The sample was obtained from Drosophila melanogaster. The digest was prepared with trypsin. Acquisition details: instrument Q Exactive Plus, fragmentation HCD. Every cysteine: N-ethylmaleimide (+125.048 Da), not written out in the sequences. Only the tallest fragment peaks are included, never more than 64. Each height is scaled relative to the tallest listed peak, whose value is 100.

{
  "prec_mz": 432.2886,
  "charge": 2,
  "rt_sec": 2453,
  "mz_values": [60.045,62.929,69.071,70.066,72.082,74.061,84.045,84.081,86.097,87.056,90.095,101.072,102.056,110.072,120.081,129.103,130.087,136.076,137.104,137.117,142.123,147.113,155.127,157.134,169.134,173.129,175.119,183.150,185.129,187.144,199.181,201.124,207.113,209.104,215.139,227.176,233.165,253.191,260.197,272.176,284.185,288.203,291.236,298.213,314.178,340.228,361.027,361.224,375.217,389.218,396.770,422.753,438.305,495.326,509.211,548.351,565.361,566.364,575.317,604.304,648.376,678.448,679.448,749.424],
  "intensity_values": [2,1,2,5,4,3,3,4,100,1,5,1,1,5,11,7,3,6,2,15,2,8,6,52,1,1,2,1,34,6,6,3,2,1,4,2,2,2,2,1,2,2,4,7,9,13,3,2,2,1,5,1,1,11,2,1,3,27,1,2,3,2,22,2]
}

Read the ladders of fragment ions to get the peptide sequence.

For precursor m/z 432.2886 and charge 2+: neutral mass 862.563 Da.

Start at 19.018 (water plus a proton) and follow the y series from the C-terminus:
y1 155.127: +136.109 = K(+8.01)
y2 291.236: +136.109 = K(+8.01)
y3 438.305: +147.069 = F
y4 495.326: +57.021 = G
y5 566.364: +71.038 = A
y6 679.448: +113.084 = L/I
Subtracting the last y ion from MH+: 184.12 = maybe A + L/I; order not shown

We read the b series from the N-terminus, starting from a proton (1.007):
b2 185.129: +184.122 = maybe A + L/I; order not shown
b3 298.213: +113.084 = L/I

These singly charged ions give only part of the sequence: [184.122]LAGFK[Label:13C(6)15N(2)]K[Label:13C(6)15N(2)]. L is written for L/I.

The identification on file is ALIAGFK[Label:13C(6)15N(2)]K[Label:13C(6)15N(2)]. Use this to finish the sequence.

- AL: calculated 184.121, observed 184.122
The whole peptide comes to 862.561 Da, against 862.563 measured.

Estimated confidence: 0.99
Peaks accounted for: 155.127 = y1 +K[Label:13C(6)15N(2)]; 291.236 = y2 +K[Label:13C(6)15N(2)]; 438.305 = y3 +F; 495.326 = y4 +G; 566.364 = y5 +A; 679.448 = y6 +I; 340.228 = y6++; 396.770 = y7++ +L; 185.129 = b2 +AL; 298.213 = b3 +I; 137.117 = y1-H2O; 157.134 = a2; 199.181 = internal-LI-CO; 227.176 = internal-LI; 284.185 = internal-FK[Label:13C(6)15N(2)]; 389.218 = internal-IAGF; 86.097 = imm L/I; 120.081 = imm F